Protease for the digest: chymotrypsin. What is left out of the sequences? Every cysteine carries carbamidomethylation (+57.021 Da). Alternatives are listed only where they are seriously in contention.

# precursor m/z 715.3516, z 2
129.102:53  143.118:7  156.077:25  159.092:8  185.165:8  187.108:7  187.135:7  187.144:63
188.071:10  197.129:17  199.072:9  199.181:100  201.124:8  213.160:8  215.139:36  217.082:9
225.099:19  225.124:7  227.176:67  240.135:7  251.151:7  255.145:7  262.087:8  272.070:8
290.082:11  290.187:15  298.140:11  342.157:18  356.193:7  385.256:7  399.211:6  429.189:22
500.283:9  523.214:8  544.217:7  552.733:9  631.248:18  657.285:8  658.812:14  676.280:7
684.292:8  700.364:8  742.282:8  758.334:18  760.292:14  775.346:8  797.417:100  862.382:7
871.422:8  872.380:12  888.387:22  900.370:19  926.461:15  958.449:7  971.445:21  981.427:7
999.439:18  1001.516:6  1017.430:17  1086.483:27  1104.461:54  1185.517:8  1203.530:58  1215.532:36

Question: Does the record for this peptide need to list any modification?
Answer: No.

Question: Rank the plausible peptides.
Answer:
1) IIVSEKESDSHW [0.99]

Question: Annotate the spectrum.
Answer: immonium W 159.092; a_2 199.181; b_2 227.176; y_2 342.157; y_3 429.189; y_4 544.217; y_9 2+ 552.733; y_5 631.248; y_11 2+ 658.812; y_6-H2O 742.282; y_6 760.292; y_7 888.387; b_9 1001.516; y_8 1017.430; y_9 1104.461; y_10-H2O 1185.517; y_10 1203.530

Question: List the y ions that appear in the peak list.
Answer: y2, y3, y4, y5, y6, y7, y8, y9, y10 and y11.

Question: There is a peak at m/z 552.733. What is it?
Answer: The ion at m/z 552.733 is y_9 2+, corresponding to the last 9 residues (SEKESDSHW), charge 2+.

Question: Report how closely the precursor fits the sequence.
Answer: The theoretical value, m/z 715.3515, yields a relative error of +0.1 ppm.